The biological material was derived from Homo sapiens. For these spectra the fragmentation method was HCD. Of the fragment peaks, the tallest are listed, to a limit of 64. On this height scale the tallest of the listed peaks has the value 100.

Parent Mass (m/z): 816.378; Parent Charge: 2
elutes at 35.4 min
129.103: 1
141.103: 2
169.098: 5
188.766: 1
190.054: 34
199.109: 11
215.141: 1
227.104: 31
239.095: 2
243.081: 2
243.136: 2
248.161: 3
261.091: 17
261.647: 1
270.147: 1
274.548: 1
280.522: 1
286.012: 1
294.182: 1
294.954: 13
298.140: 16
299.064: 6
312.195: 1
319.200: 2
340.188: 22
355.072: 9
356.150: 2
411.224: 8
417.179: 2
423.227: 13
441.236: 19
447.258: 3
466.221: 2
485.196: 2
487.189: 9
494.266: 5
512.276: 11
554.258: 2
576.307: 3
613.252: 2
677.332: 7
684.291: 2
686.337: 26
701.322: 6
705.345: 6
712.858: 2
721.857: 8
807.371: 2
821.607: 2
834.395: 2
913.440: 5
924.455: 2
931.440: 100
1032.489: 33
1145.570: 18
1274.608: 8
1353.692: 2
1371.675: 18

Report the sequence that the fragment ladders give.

The precursor ion (m/z 816.378, charge 2+) has a neutral mass of 1630.741 Da.

y series read C-terminus first; origin at water plus a proton (19.018):
y2 248.161: +229.143 = possibly K + T (order not shown)
y3 319.200: +71.039 = A
y4 447.258: +128.058 = Q
y5 576.307: +129.049 = E
y6 705.345: +129.038 = E
y7 834.395: +129.050 = E
y8 931.440: +97.045 = P
y9 1032.489: +101.049 = T
y10 1145.570: +113.081 = L/I
y11 1274.608: +129.038 = E
y12 1371.675: +97.067 = P
Whole peptide (MH+) minus the last y ion: 260.07 = possibly E + M (order not shown)

The b series is read from the N-terminus and starts from a proton (1.007):
b1 190.054: +189.047 = M(+15.99) with the terminal +42.01
b2 261.091: +71.037 = A
b4 487.189: +226.098 = possibly E + P (order not shown)
b6 701.322: +214.133 = possibly L/I + T (order not shown)

Sequence with mass gaps: (ac)-M(ox)APELTPEEEQA[229.143 Da]. Each L may be isoleucine.

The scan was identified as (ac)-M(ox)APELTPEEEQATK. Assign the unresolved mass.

229.143 Da is TK, whose residues add up to 229.143.
The whole peptide comes to 1630.740 Da, against 1630.741 measured.

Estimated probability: 0.99
What each peak is:
931.440	y8
190.054	b1
1032.489	y9
227.104	int(PE)
686.337	y12++
340.188	int(PEL)
441.236	int(PELT)
1371.675	y12
1145.570	y10
261.091	b2
298.140	int(APE)
199.109	int(TP)
487.189	b4
1274.608	y11
411.224	int(APEL)
721.857	y13++
677.332	y12-H2O++
705.345	y6
701.322	b6
169.098	int(AP)
913.440	y8-H2O
447.258	y4
248.161	y2
576.307	y5
684.291	int(PEEEQA)
613.252	int(PEEEQ)
243.136	int(EL)
466.221	y8++
712.858	y13-H2O++
243.081	b2-H2O
141.103	int(AP-CO)
319.200	y3
834.395	y7
807.371	precursor-H2O++
294.182	int(LTP-H2O)
312.195	int(LTP)
129.103	y1-H2O
215.141	int(LT)